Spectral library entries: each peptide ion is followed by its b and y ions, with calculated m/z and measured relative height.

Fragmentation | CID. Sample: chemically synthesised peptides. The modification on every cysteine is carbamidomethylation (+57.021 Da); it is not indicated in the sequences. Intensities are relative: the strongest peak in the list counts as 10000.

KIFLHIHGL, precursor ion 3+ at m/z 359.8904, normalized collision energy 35
pk 475.2845 10000 [y8++]
pk 418.7425 3403 [y7++]
pk 345.2083 2874 [y6++]
pk 445.2740 1809 [b7++]
pk 439.2664 1702 [y4]
pk 189.1234 1595 [y2]
pk 320.2025 1064 [b5++]
pk 288.6663 958 [y5++]
pk 132.1019 745 [y1]
pk 576.3253 532 [y5]
pk 689.4093 319 [y6]
pk 326.1823 213 [y3]
pk 389.2547 213 [b3]
pk 502.3388 213 [b4]

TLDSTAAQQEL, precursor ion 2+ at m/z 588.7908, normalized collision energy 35
pk 517.2617 10000 [y4]
pk 660.3199 7915 [b7]
pk 389.2031 4374 [y3]
pk 518.2457 4374 [b5]
pk 659.3359 4166 [y6]
pk 916.4371 4166 [b9]
pk 788.3785 3751 [b8]
pk 1045.4796 2917 [b10]
pk 330.1660 1876 [b3]
pk 760.3835 1667 [y7]
pk 417.1980 1459 [b4]
pk 261.1445 1250 [y2]
pk 847.4156 1250 [y8]
pk 588.2988 625 [y5]
pk 962.4425 625 [y9]
pk 215.1390 208 [b2]

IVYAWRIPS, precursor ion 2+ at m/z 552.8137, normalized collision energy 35
pk 892.4676 10000 [y7]
pk 902.5247 8999 [b7]
pk 447.2602 6899 [b4]
pk 658.3671 5098 [y5]
pk 203.1026 3301 [y2]
pk 729.4042 2500 [y6]
pk 213.1598 2000 [b2]
pk 472.2878 2000 [y4]
pk 500.2924 1801 [b8++]
pk 376.2231 1400 [b3]
pk 789.4406 1100 [b6]
pk 633.3395 900 [b5]
pk 316.1867 600 [y3]
pk 496.2716 600 [y8++]
pk 451.7660 400 [b7++]
pk 395.2239 200 [b6++]
pk 991.5359 200 [y8]

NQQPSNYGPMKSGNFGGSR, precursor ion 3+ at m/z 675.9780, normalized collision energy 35
pk 828.3834 10000 [y16++]
pk 892.4127 5205 [y17++]
pk 371.1674 1096 [b3]
pk 243.1088 548 [b2]
pk 597.7878 548 [y12++]
pk 569.2771 274 [y11++]
pk 779.8570 274 [y15++]
pk 781.3588 274 [y8]
pk 736.3410 137 [y14++]

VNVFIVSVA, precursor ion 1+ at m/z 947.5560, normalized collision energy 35
pk 858.5084 10000 [b8]
pk 672.4079 1493 [b6]
pk 759.4399 1045 [b7]
pk 573.3395 746 [b5]

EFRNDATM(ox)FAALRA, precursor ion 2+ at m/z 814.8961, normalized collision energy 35
pk 662.2892 10000 [b5]
pk 750.3748 8530 [y13++]
pk 770.3723 6914 [b13++]
pk 967.5030 5884 [y9]
pk 648.3828 1030 [y6]
pk 635.7797 735 [b11++]
pk 733.3264 735 [b6]
pk 430.2773 588 [y4]
pk 547.2623 588 [b4]
pk 1196.5729 588 [y11]
pk 1199.5150 588 [b10]
pk 1270.5521 588 [b11]
pk 433.2194 441 [b3]
pk 501.3144 441 [y5]
pk 600.2611 441 [b10++]
pk 834.3741 441 [b7]
pk 896.4658 441 [y8]
pk 981.4095 441 [b8]
pk 541.7686 294 [y10++]
pk 564.7426 294 [b9++]
pk 676.8406 294 [y12++]
pk 692.3217 294 [b12++]
pk 795.4182 294 [y7]
pk 1082.5299 294 [y10]
pk 1128.4779 294 [b9]
pk 1383.6361 294 [b12]
pk 359.2401 147 [y3]
pk 398.2127 147 [y7++]
pk 484.2551 147 [y9++]
pk 491.2084 147 [b8++]
pk 598.7900 147 [y11++]

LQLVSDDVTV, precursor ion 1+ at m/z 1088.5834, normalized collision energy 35
pk 870.4567 10000 [b8]
pk 971.5044 5298 [b9]
pk 771.3883 2900 [b7]
pk 656.3614 800 [b6]
pk 847.4407 800 [y8]
pk 635.2883 600 [y6]
pk 734.3567 600 [y7]
pk 454.3024 500 [b4]
pk 355.2340 200 [b3]
pk 541.3344 200 [b5]
pk 975.4993 200 [y9]

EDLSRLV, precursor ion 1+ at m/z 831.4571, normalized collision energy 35
pk 587.3875 10000 [y5]
pk 702.4145 1300 [y6]
pk 601.2940 1200 [b5]
pk 714.3781 1100 [b6]
pk 474.3035 100 [y4]

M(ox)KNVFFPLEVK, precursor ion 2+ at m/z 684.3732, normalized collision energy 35
pk 879.4974 10000 [y7]
pk 1092.6088 9053 [y9]
pk 585.3607 7896 [y5]
pk 732.4291 6104 [y6]
pk 978.5659 5054 [y8]
pk 880.4386 4736 [b7]
pk 783.3858 4526 [b6]
pk 1122.5652 3369 [b9]
pk 636.3174 3157 [b5]
pk 489.2490 2947 [b4]
pk 611.3204 2527 [b10++]
pk 276.1376 2211 [b2]
pk 1221.6337 2000 [b10]
pk 390.1806 1895 [b3]
pk 246.1812 1263 [y2]
pk 546.8080 842 [y9++]
pk 1220.7037 842 [y10]
pk 375.2238 737 [y3]
pk 610.8555 737 [y10++]
pk 993.5226 737 [b8]
pk 488.3079 632 [y4]
pk 561.7863 632 [b9++]
pk 489.7866 526 [y8++]
pk 392.1965 421 [b6++]
pk 366.7182 316 [y6++]
pk 440.7229 316 [b7++]
pk 497.2650 316 [b8++]
pk 318.6623 105 [b5++]

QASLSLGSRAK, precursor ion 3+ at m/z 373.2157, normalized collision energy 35
pk 359.7140 10000 [y7++]
pk 459.7720 6313 [y9++]
pk 518.3045 3684 [y5]
pk 316.1979 3157 [y6++]
pk 259.6559 2106 [y5++]
pk 486.2671 2106 [b10++]
pk 416.2560 1578 [y8++]
pk 461.2831 1053 [y4]
pk 495.2906 1053 [y10++]

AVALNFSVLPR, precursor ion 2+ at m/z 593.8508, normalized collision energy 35
pk 385.2558 10000 [y3]
pk 272.1717 7300 [y2]
pk 832.4676 6699 [y7]
pk 571.3562 5801 [y5]
pk 802.4457 5200 [b8]
pk 915.5298 4700 [b9]
pk 718.4246 4099 [y6]
pk 508.7980 3501 [y9++]
pk 1016.5887 2700 [y9]
pk 484.3242 2000 [y4]
pk 242.1499 1700 [b3]
pk 616.3453 1700 [b6]
pk 945.5516 1700 [y8]
pk 469.2769 1400 [b5]
pk 355.2340 1200 [b4]
pk 703.3774 900 [b7]
pk 175.1190 600 [y1]
pk 473.2794 600 [y8++]
pk 558.3322 600 [y10++]
pk 416.7374 500 [y7++]
pk 171.1128 300 [b2]
pk 1012.5826 300 [b10]

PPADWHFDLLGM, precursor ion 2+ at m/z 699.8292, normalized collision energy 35
pk 540.2509 10000 [b9++]
pk 483.7089 5200 [b8++]
pk 596.7929 4600 [b10++]
pk 625.3036 3301 [b11++]
pk 1079.4945 1500 [b9]
pk 966.4105 800 [b8]
pk 381.1768 600 [b4]
pk 851.3835 600 [b7]
pk 651.3028 400 [y11++]
pk 1018.4815 400 [y8]
pk 1192.5786 400 [b10]
pk 704.3151 300 [b6]
pk 320.1638 200 [y3]
pk 426.1954 200 [b7++]
pk 548.2748 200 [y5]
pk 567.2562 200 [b5]
pk 832.4022 200 [y7]
pk 433.2479 100 [y4]
pk 1249.6000 100 [b11]